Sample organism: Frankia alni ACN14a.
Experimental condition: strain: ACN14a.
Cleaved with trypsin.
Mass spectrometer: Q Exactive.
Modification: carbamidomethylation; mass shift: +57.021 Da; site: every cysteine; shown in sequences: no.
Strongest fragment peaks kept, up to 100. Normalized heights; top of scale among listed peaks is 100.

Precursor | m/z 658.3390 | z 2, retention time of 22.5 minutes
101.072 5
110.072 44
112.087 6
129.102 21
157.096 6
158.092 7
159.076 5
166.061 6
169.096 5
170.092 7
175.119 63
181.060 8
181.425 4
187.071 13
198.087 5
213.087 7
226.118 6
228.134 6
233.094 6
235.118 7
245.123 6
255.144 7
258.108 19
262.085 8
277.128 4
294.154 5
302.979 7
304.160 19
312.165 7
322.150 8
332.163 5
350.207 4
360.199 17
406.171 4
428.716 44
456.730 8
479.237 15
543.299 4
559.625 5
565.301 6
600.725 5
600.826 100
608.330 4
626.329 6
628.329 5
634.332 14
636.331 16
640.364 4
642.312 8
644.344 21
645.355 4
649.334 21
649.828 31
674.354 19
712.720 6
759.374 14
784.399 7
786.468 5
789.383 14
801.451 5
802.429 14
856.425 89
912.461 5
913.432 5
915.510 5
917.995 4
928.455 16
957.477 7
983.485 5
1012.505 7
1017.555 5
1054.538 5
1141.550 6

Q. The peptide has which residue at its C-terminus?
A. R, that is, arginine.

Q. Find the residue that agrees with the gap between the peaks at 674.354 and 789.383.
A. Gap 115.029: aspartate (D), residue mass 115.027.

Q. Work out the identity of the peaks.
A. 175.119 is y1 +R | 674.354 is y7 | 789.383 is y8 +D | 565.301 is y11(2+) +ALR | 600.826 is y12(2+) +A | 187.071 is b2 +DA | 258.108 is b3 +A | 642.312 is b6 +LRD | 784.399 is b8 +AA | 912.461 is b9 +Q | 456.730 is b9(2+) | 983.485 is b10 +A | 1054.538 is b11 +A | 1141.550 is b12 +S | 158.092 is y1-NH3 | 245.123 is y2-NH3 | 928.455 is y9-NH3 | 159.076 is a2 | 649.334 is p-H2O(2+) | 649.828 is p-NH3(2+) | 101.072 is Q immonium | 112.087 is R-NH3 immonium

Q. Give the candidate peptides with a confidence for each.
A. DAALRDAAQAASR - firm

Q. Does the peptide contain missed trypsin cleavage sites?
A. 1, after R5.